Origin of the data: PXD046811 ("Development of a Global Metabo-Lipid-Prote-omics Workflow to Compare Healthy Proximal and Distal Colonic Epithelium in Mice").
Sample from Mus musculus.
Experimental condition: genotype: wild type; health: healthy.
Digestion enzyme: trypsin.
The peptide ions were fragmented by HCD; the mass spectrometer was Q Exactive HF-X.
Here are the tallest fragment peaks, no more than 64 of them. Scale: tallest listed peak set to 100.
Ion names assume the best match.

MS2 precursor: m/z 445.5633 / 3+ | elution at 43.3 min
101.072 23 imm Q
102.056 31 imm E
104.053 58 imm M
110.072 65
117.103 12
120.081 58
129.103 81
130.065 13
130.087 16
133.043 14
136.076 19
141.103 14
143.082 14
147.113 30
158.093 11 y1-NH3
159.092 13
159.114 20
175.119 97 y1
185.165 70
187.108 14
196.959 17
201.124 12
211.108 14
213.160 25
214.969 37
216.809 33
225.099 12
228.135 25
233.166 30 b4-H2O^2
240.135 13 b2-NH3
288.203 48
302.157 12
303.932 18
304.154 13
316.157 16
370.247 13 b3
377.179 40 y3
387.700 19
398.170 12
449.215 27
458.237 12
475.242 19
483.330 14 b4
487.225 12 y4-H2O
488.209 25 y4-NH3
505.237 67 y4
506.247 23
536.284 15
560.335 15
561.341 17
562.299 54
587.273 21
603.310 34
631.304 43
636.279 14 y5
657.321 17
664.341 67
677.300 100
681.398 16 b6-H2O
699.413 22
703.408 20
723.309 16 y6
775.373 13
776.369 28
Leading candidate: KQILESMQSDR - near certain, 99%
Molecular formula: C54H95N17O20S
Calculated mass: 1333.6660 Da
Share of listed intensity explained: 27%
Bonds covered: 7 of 10
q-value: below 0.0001
From protein: Golgin subfamily A member 2 (Golga2, Q921M4)
Taxon: Mus musculus
Measured neutral mass: 1333.668 Da
Order taken from the database: K1-I3, S9-D10